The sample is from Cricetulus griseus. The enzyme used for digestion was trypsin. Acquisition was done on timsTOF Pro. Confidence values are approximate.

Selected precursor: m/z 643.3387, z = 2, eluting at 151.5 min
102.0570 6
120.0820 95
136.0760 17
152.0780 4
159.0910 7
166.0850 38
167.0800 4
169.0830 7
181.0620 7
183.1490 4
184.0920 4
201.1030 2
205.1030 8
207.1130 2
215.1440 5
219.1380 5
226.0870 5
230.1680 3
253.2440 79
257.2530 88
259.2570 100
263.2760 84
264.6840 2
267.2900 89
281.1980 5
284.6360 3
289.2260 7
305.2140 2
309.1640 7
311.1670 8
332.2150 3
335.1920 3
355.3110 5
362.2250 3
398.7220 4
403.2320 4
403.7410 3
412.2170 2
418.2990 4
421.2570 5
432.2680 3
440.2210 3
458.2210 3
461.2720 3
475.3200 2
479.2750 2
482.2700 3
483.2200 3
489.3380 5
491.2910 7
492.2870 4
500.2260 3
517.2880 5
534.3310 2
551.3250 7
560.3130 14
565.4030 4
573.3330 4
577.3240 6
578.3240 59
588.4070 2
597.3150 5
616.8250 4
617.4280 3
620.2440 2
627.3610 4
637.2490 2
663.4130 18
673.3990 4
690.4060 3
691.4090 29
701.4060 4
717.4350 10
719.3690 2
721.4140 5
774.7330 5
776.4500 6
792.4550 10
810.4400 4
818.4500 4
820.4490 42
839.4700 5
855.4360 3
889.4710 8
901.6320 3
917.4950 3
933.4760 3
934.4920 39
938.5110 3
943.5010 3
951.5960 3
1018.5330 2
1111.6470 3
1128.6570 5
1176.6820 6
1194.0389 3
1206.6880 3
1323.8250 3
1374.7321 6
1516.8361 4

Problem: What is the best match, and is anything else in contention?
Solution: (+304.21)-WSIENVSF (0.98)

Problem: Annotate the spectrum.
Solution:
ion	m/z
y(1)	166.09
b(1)	491.29
b(2)	578.32
b(3)	691.41
b(4)	820.45
b(5)	934.49
b(2)-H2O	560.31
b(3)-H2O	673.40
a(3)	663.41
a(4)	792.46
imm(F)	120.08
imm(W)	159.09
cleaved tag	305.21

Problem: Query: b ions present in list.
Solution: b1, b2, b3, b4 and b5.

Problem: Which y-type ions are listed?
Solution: y1.